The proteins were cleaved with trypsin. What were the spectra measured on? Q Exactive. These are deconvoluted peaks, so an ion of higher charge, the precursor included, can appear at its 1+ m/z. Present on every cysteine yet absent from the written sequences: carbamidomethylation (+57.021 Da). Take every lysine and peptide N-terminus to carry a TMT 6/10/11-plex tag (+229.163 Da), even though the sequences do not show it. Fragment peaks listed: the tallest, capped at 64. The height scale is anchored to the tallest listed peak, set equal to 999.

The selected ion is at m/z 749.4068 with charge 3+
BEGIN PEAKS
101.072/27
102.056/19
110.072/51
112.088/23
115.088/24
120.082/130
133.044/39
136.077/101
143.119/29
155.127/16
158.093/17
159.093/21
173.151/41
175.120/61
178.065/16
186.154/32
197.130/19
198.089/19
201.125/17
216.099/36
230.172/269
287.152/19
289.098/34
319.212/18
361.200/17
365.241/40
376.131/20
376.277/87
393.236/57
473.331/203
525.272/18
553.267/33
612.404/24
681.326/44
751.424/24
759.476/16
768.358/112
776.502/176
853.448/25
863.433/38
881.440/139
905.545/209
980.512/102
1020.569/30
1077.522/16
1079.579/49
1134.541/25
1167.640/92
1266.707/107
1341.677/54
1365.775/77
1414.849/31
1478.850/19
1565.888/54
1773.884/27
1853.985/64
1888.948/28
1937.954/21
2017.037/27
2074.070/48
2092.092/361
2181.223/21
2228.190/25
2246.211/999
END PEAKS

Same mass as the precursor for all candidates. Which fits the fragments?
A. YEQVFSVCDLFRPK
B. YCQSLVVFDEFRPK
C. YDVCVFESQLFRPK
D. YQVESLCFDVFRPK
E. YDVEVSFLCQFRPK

Option: B; peptide: YCQSLVVFDEFRPK.

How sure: 0.99
What each peak is: immonium Q at 101.072, immonium E at 102.056, immonium R-NH3 at 112.088, immonium F at 120.082, immonium C(cam) at 133.044, immonium Y at 136.077, int. QS-H2O at 198.089, int. SL at 201.125, int. QS at 216.099, tag ion at 230.172, int. CQ at 289.098, a1+ at 365.241, int. CQS at 376.131, y1+ at 376.277, b1+ at 393.236, y2+ at 473.331, a2+ at 525.272, b2+ at 553.267, y3-NH3+ at 612.404, b3+ at 681.326, y4-NH3+ at 759.476, b4+ at 768.358, y4+ at 776.502, a5+ at 853.448, b5-H2O+ at 863.433, b5+ at 881.440, y5+ at 905.545, b6+ at 980.512, y6+ at 1020.569, b7+ at 1079.579, y7+ at 1167.640, y8+ at 1266.707, b9+ at 1341.677, y9+ at 1365.775, y10+ at 1478.850, y11+ at 1565.888, b12+ at 1773.884, y13+ at 1853.985, precursor+ at 2246.211